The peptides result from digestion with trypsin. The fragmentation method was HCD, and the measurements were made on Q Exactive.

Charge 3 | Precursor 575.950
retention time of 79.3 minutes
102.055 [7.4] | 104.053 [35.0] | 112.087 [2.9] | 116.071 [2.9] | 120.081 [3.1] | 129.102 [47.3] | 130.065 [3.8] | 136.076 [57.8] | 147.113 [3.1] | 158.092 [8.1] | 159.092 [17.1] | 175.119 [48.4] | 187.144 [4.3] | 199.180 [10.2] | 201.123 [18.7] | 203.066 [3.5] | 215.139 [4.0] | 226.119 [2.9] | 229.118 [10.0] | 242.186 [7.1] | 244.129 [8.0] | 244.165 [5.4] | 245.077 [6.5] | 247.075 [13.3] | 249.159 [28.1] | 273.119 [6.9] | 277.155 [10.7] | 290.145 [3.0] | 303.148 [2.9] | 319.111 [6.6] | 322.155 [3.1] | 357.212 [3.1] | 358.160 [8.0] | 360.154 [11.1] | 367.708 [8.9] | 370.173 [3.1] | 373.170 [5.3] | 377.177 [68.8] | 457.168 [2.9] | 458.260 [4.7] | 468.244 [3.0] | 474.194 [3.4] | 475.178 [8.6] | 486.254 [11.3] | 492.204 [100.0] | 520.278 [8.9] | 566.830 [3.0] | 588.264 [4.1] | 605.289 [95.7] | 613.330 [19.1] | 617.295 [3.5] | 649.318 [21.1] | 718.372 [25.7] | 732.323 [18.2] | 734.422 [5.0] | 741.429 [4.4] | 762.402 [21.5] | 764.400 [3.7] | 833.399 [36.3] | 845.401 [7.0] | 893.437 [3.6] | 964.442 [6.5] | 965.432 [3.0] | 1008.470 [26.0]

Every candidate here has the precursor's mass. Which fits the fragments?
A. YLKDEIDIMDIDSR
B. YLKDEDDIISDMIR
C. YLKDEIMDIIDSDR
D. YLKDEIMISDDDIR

The answer is C. Count the b and y ions that match: 9 for A, 4 for B, 15 for C and 8 for D.

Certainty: confident, 99%
Explained peaks: 102.055: immonium E, 104.053: immonium M, 112.087: immonium R-NH3, 136.076: immonium Y, 158.092: y1-NH3, 175.119: y1, 201.123: int(DI-CO), 203.066: int(DS), 229.118: int(DI), 242.186: int(LK), 244.129: int(KD), 245.077: int(DE), 247.075: int(MD), 249.159: a2, 273.119: y2-NH3, 277.155: b2, 290.145: y2, 303.148: y5²⁺, 357.212: int(LKD), 358.160: int(DEI), 360.154: y3-NH3, 373.170: int(KDE), 377.177: y3, 474.194: y4-H2O, 475.178: y4-NH3, 486.254: int(LKDE), 492.204: y4, 520.278: b4, 588.264: y5-NH3, 605.289: y5, 649.318: b5, 718.372: y6, 762.402: b6, 833.399: y7, 893.437: b7, 964.442: y8, 1008.470: b8